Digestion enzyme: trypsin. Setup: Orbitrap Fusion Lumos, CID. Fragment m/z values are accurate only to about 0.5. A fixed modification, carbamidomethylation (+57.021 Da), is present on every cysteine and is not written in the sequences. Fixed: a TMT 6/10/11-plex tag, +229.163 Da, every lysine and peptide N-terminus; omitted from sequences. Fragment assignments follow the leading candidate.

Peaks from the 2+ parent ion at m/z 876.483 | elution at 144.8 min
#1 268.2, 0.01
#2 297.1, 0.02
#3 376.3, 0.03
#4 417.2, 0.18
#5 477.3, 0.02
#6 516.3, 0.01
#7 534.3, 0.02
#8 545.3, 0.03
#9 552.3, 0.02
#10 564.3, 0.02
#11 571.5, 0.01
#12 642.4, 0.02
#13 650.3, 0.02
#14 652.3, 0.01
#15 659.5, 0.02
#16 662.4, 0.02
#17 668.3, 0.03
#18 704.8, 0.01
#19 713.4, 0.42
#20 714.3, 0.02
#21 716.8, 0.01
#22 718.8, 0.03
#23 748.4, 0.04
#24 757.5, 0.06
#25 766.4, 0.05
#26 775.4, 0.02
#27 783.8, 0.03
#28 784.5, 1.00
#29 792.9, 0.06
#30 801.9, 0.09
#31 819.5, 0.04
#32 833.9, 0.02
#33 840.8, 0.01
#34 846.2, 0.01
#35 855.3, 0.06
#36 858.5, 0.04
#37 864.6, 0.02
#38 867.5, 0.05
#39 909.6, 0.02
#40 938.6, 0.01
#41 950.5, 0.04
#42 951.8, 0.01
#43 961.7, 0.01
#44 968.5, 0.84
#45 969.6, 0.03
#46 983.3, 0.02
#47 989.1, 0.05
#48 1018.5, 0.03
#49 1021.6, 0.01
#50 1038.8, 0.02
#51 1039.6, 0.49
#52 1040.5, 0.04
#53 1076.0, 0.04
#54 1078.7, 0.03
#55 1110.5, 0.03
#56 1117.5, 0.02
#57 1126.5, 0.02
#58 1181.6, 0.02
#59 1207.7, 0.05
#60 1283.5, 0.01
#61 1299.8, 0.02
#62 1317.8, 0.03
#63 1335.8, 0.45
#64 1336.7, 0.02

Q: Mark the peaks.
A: 417.2 (y4), 545.3 (y5 +Q), 713.4 (y7 +PA), 968.5 (y10 +PGT), 1110.5 (y12 +AA), 1181.6 (y13 +A), 642.4 (b4), 784.5 (b6 +AA), 938.6 (b8 +PG), 1207.7 (b11 +TPA), 1335.8 (b12 +Q), 950.5 (y10-H2O), 766.4 (b6-H2O), 864.6 (b7-NH3), 1317.8 (b12-H2O), 1039.6 (y11 or b9), 867.5 (precursor-H2O 2+), 714.3 (y7 13C), 969.6 (y10 13C), 1336.7 (b12 13C)

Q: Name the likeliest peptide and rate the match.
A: LEVAAAPGTPAQPVAM (99%)

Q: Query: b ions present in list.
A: b4, b6, b8, b11 and b12.

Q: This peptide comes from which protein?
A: COMM domain-containing protein 4 (COMMD4, Q9H0A8), residues 159 to 174.